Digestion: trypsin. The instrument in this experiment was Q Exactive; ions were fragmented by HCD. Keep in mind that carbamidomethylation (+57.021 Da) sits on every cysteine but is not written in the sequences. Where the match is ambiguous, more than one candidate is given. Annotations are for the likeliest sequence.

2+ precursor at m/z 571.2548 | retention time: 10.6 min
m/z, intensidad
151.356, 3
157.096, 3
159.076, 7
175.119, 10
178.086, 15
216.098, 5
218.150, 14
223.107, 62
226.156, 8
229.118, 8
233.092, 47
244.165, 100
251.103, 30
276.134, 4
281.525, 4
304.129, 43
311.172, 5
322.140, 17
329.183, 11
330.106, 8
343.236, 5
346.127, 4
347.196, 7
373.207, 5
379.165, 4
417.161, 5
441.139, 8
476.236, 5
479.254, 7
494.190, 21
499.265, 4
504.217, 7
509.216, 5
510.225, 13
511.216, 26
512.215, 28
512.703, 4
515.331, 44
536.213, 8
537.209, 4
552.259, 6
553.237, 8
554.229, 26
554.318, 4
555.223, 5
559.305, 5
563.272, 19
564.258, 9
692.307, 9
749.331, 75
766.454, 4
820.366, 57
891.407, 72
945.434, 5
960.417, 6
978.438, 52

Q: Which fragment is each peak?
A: 218.15: y2 +AK; 347.20: y3 +E; 476.24: y4 +E; 563.27: y5 +S; 692.31: y6 +E; 749.33: y7 +G; 820.37: y8 +A; 891.41: y9 +A; 978.44: y10 +S; 251.10: b2 +YS; 322.14: b3 +A; 329.18: y3-H2O; 233.09: b2-H2O; 304.13: b3-H2O; 223.11: a2; 159.08: int. SA; 346.13: int. ESE; 417.16: int. SEEA

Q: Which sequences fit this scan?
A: YSAAGESEEAK (99%)

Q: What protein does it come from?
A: Fructose-bisphosphate aldolase (LOC104224289, A0A1U7WAF3, Nicotiana sylvestris), residues 375 to 385 (other genes whose proteins hold it: 2).

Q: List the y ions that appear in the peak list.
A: y2, y3, y4, y5, y6, y7, y8, y9 and y10.